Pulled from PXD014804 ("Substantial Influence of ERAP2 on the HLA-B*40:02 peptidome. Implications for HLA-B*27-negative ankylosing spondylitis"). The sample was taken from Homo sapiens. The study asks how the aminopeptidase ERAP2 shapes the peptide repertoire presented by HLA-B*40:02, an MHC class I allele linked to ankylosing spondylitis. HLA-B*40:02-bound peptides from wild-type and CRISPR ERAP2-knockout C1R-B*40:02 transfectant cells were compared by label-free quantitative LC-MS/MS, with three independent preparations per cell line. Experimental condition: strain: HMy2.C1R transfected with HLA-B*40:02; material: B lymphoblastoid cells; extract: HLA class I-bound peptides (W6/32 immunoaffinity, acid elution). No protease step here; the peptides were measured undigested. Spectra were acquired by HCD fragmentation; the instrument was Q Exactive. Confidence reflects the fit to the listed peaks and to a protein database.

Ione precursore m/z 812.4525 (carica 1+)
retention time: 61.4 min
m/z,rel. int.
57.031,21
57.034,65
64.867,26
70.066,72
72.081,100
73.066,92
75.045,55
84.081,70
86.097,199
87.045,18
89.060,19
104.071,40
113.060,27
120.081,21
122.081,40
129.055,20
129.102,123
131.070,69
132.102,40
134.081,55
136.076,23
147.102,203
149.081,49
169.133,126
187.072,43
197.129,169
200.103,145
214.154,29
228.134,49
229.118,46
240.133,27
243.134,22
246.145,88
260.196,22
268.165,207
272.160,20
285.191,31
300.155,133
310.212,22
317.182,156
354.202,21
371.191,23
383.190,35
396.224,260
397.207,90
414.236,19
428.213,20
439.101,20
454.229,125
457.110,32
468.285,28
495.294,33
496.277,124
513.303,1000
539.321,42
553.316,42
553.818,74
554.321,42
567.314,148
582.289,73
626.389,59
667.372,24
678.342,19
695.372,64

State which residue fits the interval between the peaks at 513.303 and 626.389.
The peaks are 113.086 apart, matching leucine or isoleucine (L/I) with residue mass 113.084.

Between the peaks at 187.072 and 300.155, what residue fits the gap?
Here the gap is 113.083, a match for leucine or isoleucine (L/I) with its residue mass of 113.084.

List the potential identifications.
GEIPVAQV
Assignment confidence: 0.99
Runners-up: nothing close

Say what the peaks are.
{"70.066": "immonium P", "72.081": "immonium V", "86.097": "immonium L/I", "169.133": "int(PV-CO)", "187.072": "b2", "197.129": "int(PV)", "200.103": "int(AQ)", "228.134": "y2-H2O", "243.134": "int(EI)", "246.145": "y2", "268.165": "int(PVA)", "272.160": "a3", "300.155": "b3", "310.212": "int(IPV)", "317.182": "y3", "396.224": "int(PVAQ)", "397.207": "b4", "468.285": "a5", "496.277": "b5", "513.303": "y5", "539.321": "a6", "567.314": "b6", "626.389": "y6", "678.342": "b7-NH3", "695.372": "b7"}